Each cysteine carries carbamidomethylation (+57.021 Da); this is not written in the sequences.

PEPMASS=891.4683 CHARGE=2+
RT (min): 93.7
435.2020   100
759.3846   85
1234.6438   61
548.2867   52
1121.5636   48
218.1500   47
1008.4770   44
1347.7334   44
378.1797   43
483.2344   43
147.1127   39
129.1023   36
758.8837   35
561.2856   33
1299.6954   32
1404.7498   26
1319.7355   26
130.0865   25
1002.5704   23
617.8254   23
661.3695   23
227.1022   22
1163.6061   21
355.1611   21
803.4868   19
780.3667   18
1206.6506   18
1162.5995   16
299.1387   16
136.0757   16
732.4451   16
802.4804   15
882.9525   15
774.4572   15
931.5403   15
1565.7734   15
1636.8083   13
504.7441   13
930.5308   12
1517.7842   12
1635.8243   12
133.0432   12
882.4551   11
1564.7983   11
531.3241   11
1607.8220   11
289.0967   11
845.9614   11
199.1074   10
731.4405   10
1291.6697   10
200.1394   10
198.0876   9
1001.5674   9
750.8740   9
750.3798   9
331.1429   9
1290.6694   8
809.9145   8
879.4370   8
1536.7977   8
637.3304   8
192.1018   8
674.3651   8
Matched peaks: 129.1023 -> y1-H2O, 130.0865 -> y1-NH3, 133.0432 -> imm(C(cam)), 136.0757 -> imm(Y), 147.1127 -> y1, 200.1394 -> y2-H2O, 218.1500 -> y2, 289.0967 -> int. GCA, 299.1387 -> a2, 331.1429 -> int. LGC, 378.1797 -> y3, 435.2020 -> y4, 483.2344 -> b3, 504.7441 -> b8++, 548.2867 -> y5, 561.2856 -> b9++, 617.8254 -> b10++, 661.3695 -> y6, 674.3651 -> b11++, 774.4572 -> y7, 780.3667 -> b6, 879.4370 -> b7, 882.4551 -> precursor-H2O++, 882.9525 -> precursor-NH3++, 1002.5704 -> y9, 1008.4770 -> b8, 1121.5636 -> b9, 1206.6506 -> a10, 1234.6438 -> b10, 1299.6954 -> y12, 1319.7355 -> a11, 1347.7334 -> b11, 1404.7498 -> b12, 1536.7977 -> a13, 1564.7983 -> b13, 1607.8220 -> a14, 1635.8243 -> b14
Candidates:
- YYRPAEVELLLGCAK (very strong)
PTMs: only the fixed ones; Elemental formula: C81H128N20O23S; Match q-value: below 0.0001; Protein: GDP-mannose 4,6-dehydratase (NEMVEDRAFT_v1g248392, A7T0R9); Protein's organism: Nematostella vectensis
Likely also present: YTPEQCAQATVTALAR (2+), giving 531.3241 -> y5, 731.4405 -> y7, 802.4804 -> y8, 930.5308 -> y9, 1001.5674 -> y10

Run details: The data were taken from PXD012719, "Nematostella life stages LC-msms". Taxon: Nematostella vectensis. Digestion was done with trypsin. Fragmentation was carried out by HCD, with Q Exactive as the instrument.